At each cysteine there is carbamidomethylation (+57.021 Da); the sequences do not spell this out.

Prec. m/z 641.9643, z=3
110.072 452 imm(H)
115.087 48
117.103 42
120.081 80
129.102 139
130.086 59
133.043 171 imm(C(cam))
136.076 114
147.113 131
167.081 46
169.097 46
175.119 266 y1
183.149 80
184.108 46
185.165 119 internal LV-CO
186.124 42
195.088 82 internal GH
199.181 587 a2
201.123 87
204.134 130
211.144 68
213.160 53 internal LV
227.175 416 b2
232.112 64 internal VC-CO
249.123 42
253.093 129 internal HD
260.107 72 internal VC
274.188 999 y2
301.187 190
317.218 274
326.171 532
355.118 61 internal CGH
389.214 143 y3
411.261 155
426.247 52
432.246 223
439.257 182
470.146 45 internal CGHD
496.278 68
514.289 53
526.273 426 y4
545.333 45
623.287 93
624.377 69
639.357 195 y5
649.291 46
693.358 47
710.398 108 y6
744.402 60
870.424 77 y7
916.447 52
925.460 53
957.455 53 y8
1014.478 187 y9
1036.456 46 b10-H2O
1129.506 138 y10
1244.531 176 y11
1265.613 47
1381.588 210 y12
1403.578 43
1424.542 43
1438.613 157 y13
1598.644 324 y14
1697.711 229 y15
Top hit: LLVCGHDDGSCALHDVR (99%)
PTMs: only the fixed ones
Error: -0.9 ppm
Intensity explained: 63%
Measured neutral mass: 1922.871 Da
Order taken from the database: none

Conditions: The study covers Spodoptera frugiperda and Trichoplusia ni. Conditions of this sample: strain: Sf21; material: cells; extract: tryptic peptides, high pH reversed-phase prefractionated; method: MaxQuant Andromeda peak list, HCD FTMS. The proteins underwent trypsin digestion. Where isotope peaks gave a fragment's charge, it was converted to its singly charged m/z.